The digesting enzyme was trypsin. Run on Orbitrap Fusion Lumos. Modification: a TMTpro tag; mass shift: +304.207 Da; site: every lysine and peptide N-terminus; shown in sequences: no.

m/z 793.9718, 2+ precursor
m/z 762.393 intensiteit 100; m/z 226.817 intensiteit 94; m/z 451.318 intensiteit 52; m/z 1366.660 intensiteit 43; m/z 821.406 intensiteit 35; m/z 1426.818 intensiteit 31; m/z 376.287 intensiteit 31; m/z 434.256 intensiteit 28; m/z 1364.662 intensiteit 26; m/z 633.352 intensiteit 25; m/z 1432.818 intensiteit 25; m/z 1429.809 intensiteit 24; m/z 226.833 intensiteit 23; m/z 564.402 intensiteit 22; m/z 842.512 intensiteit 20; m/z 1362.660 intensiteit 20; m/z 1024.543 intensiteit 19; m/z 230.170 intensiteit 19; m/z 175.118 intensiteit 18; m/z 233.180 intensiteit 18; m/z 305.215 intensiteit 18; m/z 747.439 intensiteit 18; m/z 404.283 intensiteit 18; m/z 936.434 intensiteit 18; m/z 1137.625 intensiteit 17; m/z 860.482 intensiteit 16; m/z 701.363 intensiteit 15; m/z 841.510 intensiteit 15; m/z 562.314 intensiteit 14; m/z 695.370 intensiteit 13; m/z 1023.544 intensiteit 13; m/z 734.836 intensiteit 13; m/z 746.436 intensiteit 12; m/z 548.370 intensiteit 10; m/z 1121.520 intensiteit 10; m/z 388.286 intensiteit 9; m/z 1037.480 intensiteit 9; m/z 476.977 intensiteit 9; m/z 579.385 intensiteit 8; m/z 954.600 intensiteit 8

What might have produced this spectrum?
#1 EQAINYLK - 99%

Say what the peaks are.
451.318 (y1), 564.402 (y2), 841.510 (y4), 954.600 (y5), 434.256 (b1), 562.314 (b2), 633.352 (b3), 746.436 (b4), 860.482 (b5), 1023.544 (b6), 305.215 (cleaved tag)

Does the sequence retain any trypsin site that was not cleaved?
Zero.

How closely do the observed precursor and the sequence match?
The calculated m/z comes out at 793.9735, for an error of -2.2 ppm.

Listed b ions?
b1, b2, b3, b4, b5 and b6.

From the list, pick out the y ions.
y1, y2, y4 and y5.